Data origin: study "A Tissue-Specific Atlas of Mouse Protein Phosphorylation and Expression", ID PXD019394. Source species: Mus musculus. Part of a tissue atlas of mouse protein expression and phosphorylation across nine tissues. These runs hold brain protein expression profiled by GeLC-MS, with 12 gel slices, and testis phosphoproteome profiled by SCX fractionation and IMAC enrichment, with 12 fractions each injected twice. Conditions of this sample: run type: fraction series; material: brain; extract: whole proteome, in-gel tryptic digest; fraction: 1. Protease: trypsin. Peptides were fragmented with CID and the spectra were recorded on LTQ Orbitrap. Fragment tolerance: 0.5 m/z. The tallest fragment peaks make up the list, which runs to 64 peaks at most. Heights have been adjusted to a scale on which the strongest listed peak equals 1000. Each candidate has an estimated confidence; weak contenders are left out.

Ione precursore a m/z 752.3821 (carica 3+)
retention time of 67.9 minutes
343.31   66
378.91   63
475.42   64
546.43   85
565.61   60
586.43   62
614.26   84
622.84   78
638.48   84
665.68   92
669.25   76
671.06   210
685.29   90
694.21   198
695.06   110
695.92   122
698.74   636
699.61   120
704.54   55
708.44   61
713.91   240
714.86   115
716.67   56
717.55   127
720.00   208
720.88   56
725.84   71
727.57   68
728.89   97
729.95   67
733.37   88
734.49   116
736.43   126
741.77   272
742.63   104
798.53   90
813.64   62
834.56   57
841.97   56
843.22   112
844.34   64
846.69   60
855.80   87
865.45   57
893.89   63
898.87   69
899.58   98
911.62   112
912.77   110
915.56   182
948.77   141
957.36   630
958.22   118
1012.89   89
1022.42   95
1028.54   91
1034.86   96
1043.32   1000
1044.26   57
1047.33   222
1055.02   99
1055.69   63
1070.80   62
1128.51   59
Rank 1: AVD[Carbamidomethyl]DLNLHSYSNLPIWVNK
Certainty: 0.60
Not ruled out: AVDD[Carbamidomethyl]LNLHSYSNLPIWVNK 0.15; [Carbamidomethyl]-AVDDLNLHSYSNLPIWVNK 0.15
Protein's organism: Mus musculus
Assigned peaks for the leading candidate:
  378.91 y6++
  546.43 y4
  638.48 y16+++
  685.29 b6
  694.21 b12++
  695.92 y17+++
  798.53 b7
  843.22 y14++
  855.80 b15++
  899.58 y15++
  948.77 b16++ or y16-NH3++
  957.36 y16++
  1022.42 b9
  1043.32 y17++
  1055.02 b18++